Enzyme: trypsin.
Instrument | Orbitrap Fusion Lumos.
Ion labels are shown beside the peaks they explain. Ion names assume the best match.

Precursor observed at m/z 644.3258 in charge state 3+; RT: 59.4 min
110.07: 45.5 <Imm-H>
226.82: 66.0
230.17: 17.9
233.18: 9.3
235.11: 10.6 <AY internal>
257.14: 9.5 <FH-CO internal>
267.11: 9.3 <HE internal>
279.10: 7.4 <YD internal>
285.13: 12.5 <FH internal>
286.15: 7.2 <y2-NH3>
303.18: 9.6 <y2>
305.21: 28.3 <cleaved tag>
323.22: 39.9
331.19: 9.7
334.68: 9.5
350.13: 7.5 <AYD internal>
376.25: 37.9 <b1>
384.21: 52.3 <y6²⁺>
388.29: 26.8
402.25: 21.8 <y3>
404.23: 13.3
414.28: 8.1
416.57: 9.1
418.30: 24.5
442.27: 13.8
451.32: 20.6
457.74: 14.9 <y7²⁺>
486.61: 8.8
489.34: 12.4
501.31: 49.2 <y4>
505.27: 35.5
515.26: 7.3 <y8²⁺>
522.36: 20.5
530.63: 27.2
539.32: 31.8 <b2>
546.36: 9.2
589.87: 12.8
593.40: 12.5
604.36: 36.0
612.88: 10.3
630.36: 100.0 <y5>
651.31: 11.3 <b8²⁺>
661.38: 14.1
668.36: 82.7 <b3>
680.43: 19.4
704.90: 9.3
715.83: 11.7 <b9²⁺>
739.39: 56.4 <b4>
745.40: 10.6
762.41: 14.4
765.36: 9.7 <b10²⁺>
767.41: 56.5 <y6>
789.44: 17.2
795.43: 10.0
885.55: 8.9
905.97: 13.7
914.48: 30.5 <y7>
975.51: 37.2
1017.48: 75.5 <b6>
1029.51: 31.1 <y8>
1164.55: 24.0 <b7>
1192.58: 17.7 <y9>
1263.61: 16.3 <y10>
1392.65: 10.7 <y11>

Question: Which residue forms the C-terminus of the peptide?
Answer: Arginine, symbol R.

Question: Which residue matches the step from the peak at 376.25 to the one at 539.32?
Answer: gap=163.07; residue=tyrosine (Y); residue mass=163.06

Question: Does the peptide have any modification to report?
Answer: Yes. Modification entry: a TMTpro tag on the N-terminus.

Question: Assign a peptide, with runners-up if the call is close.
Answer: [+304.2071]-AYEAYDFHEVVQR
Probability correct: 99%
Not ruled out: none close